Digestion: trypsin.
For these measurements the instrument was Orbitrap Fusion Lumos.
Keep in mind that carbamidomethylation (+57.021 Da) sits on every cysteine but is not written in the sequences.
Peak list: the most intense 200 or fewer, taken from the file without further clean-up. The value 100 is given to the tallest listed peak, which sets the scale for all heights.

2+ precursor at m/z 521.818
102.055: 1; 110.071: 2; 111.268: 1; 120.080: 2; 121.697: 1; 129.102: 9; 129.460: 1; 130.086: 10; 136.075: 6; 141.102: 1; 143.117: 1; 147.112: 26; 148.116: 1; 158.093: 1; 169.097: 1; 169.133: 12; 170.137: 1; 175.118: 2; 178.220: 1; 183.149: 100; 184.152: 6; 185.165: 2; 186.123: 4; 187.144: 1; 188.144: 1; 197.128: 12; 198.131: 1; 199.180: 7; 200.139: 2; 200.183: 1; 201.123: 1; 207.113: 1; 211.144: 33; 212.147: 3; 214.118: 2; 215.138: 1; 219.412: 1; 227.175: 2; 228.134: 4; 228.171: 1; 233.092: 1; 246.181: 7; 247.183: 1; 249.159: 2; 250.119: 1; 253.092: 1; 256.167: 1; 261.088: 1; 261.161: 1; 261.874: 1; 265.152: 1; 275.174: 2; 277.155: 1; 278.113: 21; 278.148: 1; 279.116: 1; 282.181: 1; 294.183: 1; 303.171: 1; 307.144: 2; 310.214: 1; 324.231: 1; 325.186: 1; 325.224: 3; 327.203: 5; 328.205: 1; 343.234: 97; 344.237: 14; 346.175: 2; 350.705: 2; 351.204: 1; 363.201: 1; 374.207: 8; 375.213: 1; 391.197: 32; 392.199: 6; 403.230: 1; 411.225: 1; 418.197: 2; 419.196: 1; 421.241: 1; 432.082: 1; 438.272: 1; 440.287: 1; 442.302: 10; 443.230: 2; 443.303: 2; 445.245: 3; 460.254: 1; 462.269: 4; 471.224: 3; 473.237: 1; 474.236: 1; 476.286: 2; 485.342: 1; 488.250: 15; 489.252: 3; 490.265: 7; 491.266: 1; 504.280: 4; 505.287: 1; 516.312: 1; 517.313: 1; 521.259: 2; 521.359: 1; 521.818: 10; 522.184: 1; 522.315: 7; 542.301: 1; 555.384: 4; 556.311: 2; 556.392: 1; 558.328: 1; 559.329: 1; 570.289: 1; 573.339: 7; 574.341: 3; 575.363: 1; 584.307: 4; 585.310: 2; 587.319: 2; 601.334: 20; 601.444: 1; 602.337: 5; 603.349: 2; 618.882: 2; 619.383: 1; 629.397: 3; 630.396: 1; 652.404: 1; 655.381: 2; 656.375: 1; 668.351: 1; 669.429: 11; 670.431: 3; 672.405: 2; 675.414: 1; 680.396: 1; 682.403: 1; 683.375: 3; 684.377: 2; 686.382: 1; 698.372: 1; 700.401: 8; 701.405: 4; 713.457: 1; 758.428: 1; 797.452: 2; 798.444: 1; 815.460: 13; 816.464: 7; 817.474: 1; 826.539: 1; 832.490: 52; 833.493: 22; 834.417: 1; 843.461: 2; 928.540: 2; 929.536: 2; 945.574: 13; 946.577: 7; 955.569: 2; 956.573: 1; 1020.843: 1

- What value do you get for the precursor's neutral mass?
  1041.621 Da [(m/z − 1.00728) × 2].

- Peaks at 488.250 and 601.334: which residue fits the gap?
  The residue mass of leucine or isoleucine (L/I) is 113.084, which matches the gap of 113.084.

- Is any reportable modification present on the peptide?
  None to report.

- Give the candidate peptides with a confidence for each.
  PIYNLVPVK
Estimated confidence: 0.99

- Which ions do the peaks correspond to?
  129.102 = y1-H2O; 130.086 = y1-NH3; 136.075 = immonium Y; 147.112 = y1; 148.116 = y1 isotope; 169.133 = VP-CO internal; 170.137 = VP-CO internal isotope; 183.149 = a2; 184.152 = a2 isotope; 197.128 = VP internal; 198.131 = VP internal isotope; 200.139 = NL-CO internal; 211.144 = b2; 212.147 = b2 isotope; 228.134 = NL internal; 228.171 = y2-H2O; 246.181 = y2; 247.183 = y2 isotope; 249.159 = IY-CO internal; 250.119 = YN-CO internal; 277.155 = IY internal; 278.113 = YN internal; 279.116 = YN internal isotope; 310.214 = LVP internal; 325.224 = y3-H2O; 327.203 = NLV internal; 328.205 = NLV internal isotope; 343.234 = y3; 344.237 = y3 isotope; 374.207 = b3; 375.213 = b3 isotope; 391.197 = IYN internal; 392.199 = IYN internal isotope; 442.302 = y4; 443.303 = y4 isotope; 460.254 = a4; 471.224 = b4-NH3; 488.250 = b4; 489.252 = b4 isotope; 490.265 = YNLV internal; 491.266 = YNLV internal isotope; 504.280 = IYNL internal; 505.287 = IYNL internal isotope; 521.818 = p++; 522.315 = p++ isotope; 555.384 = y5; 556.392 = y5 isotope; 573.339 = a5; 574.341 = a5 isotope; 584.307 = b5-NH3; 585.310 = b5-NH3 isotope; 601.334 = b5; 602.337 = b5 isotope; 652.404 = y6-NH3; 669.429 = y6; 670.431 = y6 isotope; 672.405 = a6; 683.375 = b6-NH3; 684.377 = b6-NH3 isotope; 700.401 = b6; 701.405 = b6 isotope; 797.452 = b7; 815.460 = y7-NH3; 816.464 = y7-NH3 isotope; 817.474 = y7-NH3 2nd isotope; 832.490 = y7; 833.493 = y7 isotope; 928.540 = y8-NH3; 929.536 = y8-NH3 isotope; 945.574 = y8; 946.577 = y8 isotope

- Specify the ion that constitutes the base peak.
  The ion observed at m/z 183.149 is a2. It represents the first 2 residues (PI), charge 1+, minus CO.

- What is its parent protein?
  Complement component C9 (C9, P02748), residues 475 to 483.

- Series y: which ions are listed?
  y1, y2, y3, y4, y5, y6, y7 and y8.